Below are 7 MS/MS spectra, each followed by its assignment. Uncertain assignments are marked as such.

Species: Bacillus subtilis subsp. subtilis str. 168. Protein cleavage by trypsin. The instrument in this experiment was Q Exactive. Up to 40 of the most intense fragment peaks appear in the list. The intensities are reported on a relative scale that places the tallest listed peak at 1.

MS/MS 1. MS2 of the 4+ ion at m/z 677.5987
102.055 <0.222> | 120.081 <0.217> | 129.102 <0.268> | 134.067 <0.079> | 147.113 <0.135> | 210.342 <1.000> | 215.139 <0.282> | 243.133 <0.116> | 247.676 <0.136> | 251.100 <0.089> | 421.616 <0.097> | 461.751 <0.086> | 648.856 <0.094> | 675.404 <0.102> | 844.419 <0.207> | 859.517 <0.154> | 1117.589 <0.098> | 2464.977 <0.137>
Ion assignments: y1 +K (147.11); y6 (675.40); y8 +AL (859.52); y10 +EE (1117.59); b7 (844.42); y1-H2O (129.10); immonium E (102.06); immonium F (120.08)
ID: KMLELDNVELEFEEEALSEIAKK, toss-up, 60%
Observed mass: 2706.366 Da

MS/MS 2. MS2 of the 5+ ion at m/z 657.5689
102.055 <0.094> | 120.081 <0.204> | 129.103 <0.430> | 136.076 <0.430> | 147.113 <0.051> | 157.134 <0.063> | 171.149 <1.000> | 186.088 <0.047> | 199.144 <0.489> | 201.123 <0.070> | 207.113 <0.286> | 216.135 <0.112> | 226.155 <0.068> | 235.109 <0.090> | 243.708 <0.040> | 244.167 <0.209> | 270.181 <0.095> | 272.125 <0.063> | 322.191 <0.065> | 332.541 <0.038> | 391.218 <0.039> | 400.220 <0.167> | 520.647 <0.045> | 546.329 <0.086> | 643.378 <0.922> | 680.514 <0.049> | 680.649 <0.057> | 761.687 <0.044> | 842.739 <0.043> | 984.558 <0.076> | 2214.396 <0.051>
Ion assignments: y1 +K (147.11); y2 +P (244.17); y5 +SSK (546.33); y6 +P (643.38); y6++ (322.19); y9 +DII (984.56); b2 +VV (199.14); b3 +A (270.18); y1-H2O (129.10); y2-H2O (226.16); a2 (171.15); int(NA) (186.09); int(SL) (201.12); int(AY-CO) (207.11); int(SK) (216.14); int(AY) (235.11); int(AAE) (272.13); int(PSSK) (400.22); immonium E (102.06); immonium Y (136.08)
ID: VVAYSSLINKDINADLAAEALKDIIPSSKPK, toss-up, 60%
Observed mass: 3282.808 Da

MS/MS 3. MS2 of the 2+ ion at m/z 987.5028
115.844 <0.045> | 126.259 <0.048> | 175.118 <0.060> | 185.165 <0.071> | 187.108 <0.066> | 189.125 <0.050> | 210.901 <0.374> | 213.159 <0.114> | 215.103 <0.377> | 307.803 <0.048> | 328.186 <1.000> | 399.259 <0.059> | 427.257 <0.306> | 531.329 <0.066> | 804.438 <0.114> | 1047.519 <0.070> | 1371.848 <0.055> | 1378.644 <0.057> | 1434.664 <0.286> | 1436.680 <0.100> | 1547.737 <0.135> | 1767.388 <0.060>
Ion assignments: y1 +R (175.12); y5 (531.33); y7 +C[+71.0371]V (804.44); y10 +GAD (1047.52); y15 (1434.66); y16 +I (1547.74); b2 +DV (215.10); b3 +I (328.19); b4 +V (427.26); a2 (187.11); a4 (399.26); int(VI-CO) (185.17); int(VI) (213.16)
ID: DVIVIGGGDTGADC[+71.0371]VATALR, very likely, 90%
Observed mass: 1972.991 Da

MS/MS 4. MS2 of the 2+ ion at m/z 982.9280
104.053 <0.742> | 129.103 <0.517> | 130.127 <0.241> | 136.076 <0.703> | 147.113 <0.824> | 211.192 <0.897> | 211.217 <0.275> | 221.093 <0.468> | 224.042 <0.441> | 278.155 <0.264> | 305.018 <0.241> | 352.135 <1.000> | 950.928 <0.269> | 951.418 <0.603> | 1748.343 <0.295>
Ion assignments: y1 +K (147.11); b2 +YG (221.09); b3 +M (352.14); y1-H2O (129.10); parent-CH4SO++ (950.93); immonium M (104.05); immonium Y (136.08)
ID: YGMIYVDRDNEGNGSM[+15.9949]K, toss-up, 45%; YGM[+15.9949]IYVDRDNEGNGSMK, long shot, 10%
The doubt is over which residue is modified.
Observed mass: 1963.841 Da

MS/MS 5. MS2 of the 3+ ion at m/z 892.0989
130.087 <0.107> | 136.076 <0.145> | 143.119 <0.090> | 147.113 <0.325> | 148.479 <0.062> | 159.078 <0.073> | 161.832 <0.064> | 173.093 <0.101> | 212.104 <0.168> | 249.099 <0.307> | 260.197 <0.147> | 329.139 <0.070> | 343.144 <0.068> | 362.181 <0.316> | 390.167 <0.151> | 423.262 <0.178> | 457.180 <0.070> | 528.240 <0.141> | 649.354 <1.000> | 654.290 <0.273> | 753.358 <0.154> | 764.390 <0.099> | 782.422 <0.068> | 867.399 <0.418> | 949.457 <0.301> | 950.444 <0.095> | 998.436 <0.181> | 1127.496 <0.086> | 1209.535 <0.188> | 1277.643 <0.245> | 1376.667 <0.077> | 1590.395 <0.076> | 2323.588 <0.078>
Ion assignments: y1 +K (147.11); y2 +I (260.20); y3 +Y (423.26); y5 +PE (649.35); y6 +D (764.39); y8 +NA (949.46); y12 (1277.64); b2 +[-17.0265]-QH (249.10); b3 +L (362.18); b5 +YE (654.29); b6 +V (753.36); b7 +N (867.40); b8 +M (998.44); b9++ +G (528.24); y1-NH3 (130.09); b11-H2O (1209.54); int(GT) (159.08); int(AT) (173.09); int(PEY) (390.17); immonium Y (136.08)
ID: [-17.0265]-QHLYEVNMGATAVGTGLNADPEYIK, near certain, 99%
Elemental formula: C118H180N30O39S
Bonds covered: 14 of 24
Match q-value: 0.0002
Observed mass: 2673.275 Da

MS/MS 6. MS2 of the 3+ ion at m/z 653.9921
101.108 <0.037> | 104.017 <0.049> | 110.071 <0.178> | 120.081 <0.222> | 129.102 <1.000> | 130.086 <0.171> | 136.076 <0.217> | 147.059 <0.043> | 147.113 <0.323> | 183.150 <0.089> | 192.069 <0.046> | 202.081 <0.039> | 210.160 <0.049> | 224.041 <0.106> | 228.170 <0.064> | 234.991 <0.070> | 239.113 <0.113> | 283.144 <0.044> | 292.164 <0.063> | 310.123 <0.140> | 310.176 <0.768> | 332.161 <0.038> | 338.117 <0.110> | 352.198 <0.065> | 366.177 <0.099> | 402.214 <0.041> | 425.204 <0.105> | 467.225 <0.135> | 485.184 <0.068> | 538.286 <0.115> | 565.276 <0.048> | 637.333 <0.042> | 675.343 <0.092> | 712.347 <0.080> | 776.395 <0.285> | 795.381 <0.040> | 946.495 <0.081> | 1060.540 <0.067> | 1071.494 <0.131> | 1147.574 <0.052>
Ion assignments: y1 +K (147.11); y2 +Y (310.18); y3 +D (425.20); y4 +I (538.29); y5 +H (675.34); y6 +T (776.40); y8 +GI (946.50); y9 +N (1060.54); y10 +S (1147.57); b2 +KV (228.17); b3 +C[+71.0371] (402.21); b4 +Y (565.28); b4++ (283.14); b5 +F (712.35); b9 (1071.49); y1-H2O (129.10); y1-NH3 (130.09); y2-H2O (292.16); b2-H2O (210.16); b6-H2O (795.38); a1 (101.11); int(SN) (202.08); int(TH) (239.11); int(C[+71.0371]Y-CO) (310.12); int(C[+71.0371]Y) (338.12); int(ITH) (352.20); int(HID) (366.18); int(THID) (467.23); int(C[+71.0371]YF) (485.18); immonium H (110.07); immonium F (120.08); immonium Y (136.08)
ID: KVC[+71.0371]YFTSNGITHIDYK, very likely, 90%
Observed mass: 1958.954 Da

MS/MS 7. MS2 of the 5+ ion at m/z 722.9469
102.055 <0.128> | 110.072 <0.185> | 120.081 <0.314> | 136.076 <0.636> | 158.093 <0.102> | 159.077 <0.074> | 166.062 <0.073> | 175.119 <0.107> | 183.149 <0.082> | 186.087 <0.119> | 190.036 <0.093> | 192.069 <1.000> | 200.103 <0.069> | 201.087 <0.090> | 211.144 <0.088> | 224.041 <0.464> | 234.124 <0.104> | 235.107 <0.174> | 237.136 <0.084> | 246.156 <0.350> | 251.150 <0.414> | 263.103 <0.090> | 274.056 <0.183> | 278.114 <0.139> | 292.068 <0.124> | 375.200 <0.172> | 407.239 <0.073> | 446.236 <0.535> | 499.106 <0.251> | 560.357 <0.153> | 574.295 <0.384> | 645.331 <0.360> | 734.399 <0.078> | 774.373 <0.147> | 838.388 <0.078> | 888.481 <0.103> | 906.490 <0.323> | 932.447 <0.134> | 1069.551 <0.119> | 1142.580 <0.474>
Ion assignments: y1 +R (175.12); y2 +A (246.16); y3 +E (375.20); y4 +A (446.24); y5 +Q (574.30); y6 +A (645.33); y7 +E (774.37); y9 +SA (932.45); y11 +PL (1142.58); b2 +LH (251.15); b5 +PLV (560.36); b6 +C[+71.0371] (734.40); b8 +TA (906.49); b9 +Y (1069.55); y1-NH3 (158.09); b8-H2O (888.48); int(SA) (159.08); int(PL-CO) (183.15); int(NA) (186.09); int(AQ) (200.10); int(AE) (201.09); int(PL) (211.14); int(AY) (235.11); int(VH) (237.14); int(DF) (263.10); int(YN) (278.11); int(AVHV) (407.24); immonium E (102.06); immonium H (110.07); immonium F (120.08); immonium Y (136.08)
ID: LHPLVC[+71.0371]TAYNADFDGDQMAVHVPLSAEAQAEAR, very likely, 90%
Observed mass: 3609.698 Da